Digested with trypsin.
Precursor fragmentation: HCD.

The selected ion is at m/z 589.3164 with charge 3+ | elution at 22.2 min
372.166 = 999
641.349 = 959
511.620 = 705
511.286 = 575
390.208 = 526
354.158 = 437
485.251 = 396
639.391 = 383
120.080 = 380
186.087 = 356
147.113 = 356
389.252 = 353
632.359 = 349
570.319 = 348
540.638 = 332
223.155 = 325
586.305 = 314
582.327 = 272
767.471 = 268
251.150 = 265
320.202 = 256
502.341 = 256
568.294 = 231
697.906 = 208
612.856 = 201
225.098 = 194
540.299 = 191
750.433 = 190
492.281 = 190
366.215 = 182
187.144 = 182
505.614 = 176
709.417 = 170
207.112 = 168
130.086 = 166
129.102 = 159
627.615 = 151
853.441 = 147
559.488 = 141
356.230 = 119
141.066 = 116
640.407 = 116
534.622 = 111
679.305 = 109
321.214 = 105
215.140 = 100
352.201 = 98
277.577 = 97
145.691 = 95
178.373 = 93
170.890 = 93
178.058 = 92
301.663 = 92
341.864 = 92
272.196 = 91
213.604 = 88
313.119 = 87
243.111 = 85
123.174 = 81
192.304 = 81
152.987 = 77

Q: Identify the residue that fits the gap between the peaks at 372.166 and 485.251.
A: The residue mass of leucine or isoleucine (L/I) is 113.084, which matches the gap of 113.085.

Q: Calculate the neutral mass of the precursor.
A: Using (m/z − 1.00728) × 3, the mass is 1764.927 Da.

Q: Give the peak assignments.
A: 147.113 y1; 389.252 y2; 502.341 y3; 639.391 y4; 320.202 y4^2+; 767.471 y5; 641.349 y10^2+; 697.906 y11^2+; 511.286 y12^3+; 540.299 y13^3+; 372.166 b3; 485.251 b4; 586.305 b5; 129.102 y1-H2O; 130.086 y1-NH3; 750.433 y5-NH3; 582.327 y9-NH3^2+; 632.359 y10-H2O^2+; 354.158 b3-H2O; 568.294 b5-H2O; 853.441 b8-H2O; 207.112 a2; 187.144 internal IT-CO; 215.140 internal IT; 223.155 internal HI-CO; 225.098 internal SH; 251.150 internal HI; 352.201 internal HIT; 356.230 internal LK(+114.04); 120.080 imm. F; 511.620 y12^3+ isotope; 540.638 y13^3+ isotope

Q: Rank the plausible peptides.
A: FSHITPSTQQHLK(+114.04)K
Estimated probability: 98%